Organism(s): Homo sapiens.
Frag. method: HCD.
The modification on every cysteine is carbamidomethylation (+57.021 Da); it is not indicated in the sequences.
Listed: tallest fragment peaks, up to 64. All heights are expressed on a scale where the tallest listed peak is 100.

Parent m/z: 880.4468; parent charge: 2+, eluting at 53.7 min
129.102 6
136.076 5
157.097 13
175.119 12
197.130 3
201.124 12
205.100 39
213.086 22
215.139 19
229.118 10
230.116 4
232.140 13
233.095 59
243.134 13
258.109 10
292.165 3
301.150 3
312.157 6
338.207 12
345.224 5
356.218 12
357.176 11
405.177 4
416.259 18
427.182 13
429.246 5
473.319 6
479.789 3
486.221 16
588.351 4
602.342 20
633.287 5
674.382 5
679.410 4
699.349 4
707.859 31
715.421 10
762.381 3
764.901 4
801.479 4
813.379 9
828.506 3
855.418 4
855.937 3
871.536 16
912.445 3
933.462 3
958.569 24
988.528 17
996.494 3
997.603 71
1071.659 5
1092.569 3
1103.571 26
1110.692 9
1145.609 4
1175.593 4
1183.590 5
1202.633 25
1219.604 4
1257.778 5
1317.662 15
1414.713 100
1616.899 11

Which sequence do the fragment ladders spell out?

For the precursor at m/z 880.4468 in charge state 2+, the neutral mass is 1758.879 Da.

y series, reading in from the C-terminus, initial value water plus a proton (19.018):
y1 175.119: +156.101 = R
y2 232.140: +57.021 = G
y3 345.224: +113.084 = L/I
y4 416.259: +71.035 = A
y5 602.342: +186.083 = W
y6 715.421: +113.079 = L/I
y7 828.506: +113.085 = L/I
y8 988.528: +160.022 = C(+57.02)
y9 1103.571: +115.043 = D
y10 1202.633: +99.062 = V
y11 1317.662: +115.029 = D
y12 1414.713: +97.051 = P
Last y -> MH+ (whole peptide): 345.17 = an open gap

What the steps support is <345.17>PDVDCLLWALGR; they leave the rest open. Read L as L or I.

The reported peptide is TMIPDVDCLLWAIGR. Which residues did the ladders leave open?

345.17 = TMI (calculated 345.172)
The peptide's calculated mass is 1758.880 Da.

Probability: 0.99
Identified fragments: 175.12 -> y1; 232.14 -> y2; 345.22 -> y3; 416.26 -> y4; 602.34 -> y5; 715.42 -> y6; 828.51 -> y7; 988.53 -> y8; 1103.57 -> y9; 1202.63 -> y10; 1317.66 -> y11; 1414.71 -> y12; 707.86 -> y12^2+; 233.10 -> b2; 699.35 -> y12-17^2+; 205.10 -> a2; 213.09 -> PD internal; 312.16 -> PDV internal; 427.18 -> PDVD internal